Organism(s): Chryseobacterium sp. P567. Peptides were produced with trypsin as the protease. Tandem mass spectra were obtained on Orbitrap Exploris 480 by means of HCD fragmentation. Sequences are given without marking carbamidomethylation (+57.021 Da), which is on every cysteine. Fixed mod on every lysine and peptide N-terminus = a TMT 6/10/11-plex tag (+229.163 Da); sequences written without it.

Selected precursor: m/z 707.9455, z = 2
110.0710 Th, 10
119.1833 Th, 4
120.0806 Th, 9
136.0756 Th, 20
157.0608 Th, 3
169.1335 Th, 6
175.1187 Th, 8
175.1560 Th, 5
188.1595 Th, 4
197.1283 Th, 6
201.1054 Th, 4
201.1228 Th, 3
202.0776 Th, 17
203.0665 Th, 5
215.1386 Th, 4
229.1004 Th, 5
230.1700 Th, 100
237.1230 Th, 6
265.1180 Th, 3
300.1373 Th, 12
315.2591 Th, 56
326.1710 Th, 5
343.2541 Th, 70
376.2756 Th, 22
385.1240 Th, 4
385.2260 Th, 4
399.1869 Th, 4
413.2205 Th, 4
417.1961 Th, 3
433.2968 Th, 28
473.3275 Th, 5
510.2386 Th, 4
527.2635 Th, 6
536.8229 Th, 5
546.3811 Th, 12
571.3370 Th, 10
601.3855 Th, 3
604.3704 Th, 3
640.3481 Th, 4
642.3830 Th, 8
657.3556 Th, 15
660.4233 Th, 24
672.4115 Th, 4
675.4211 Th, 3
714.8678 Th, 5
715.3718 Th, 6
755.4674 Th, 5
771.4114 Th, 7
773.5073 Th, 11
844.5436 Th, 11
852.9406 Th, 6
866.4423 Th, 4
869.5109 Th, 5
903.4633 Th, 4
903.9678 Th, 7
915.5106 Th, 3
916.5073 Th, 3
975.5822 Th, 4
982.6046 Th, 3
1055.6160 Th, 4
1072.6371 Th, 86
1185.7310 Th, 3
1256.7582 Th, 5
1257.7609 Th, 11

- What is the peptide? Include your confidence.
  IPMAINIGK (confident)

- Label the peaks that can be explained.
  201.1054 = int. PM-CO | 229.1004 = int. PM | 230.1700 = tag ion | 300.1373 = int. PMA | 315.2591 = a1+ | 343.2541 = b1+ | 376.2756 = y1+ | 413.2205 = int. PMAI | 433.2968 = y2+ | 527.2635 = int. PMAIN | 536.8229 = y8++ | 546.3811 = y3+ | 640.3481 = int. PMAINI | 642.3830 = b4+ | 660.4233 = y4+ | 755.4674 = b5+ | 773.5073 = y5+ | 844.5436 = y6+ | 869.5109 = b6+ | 975.5822 = y7+ | 1055.6160 = y8-NH3+ | 1072.6371 = y8+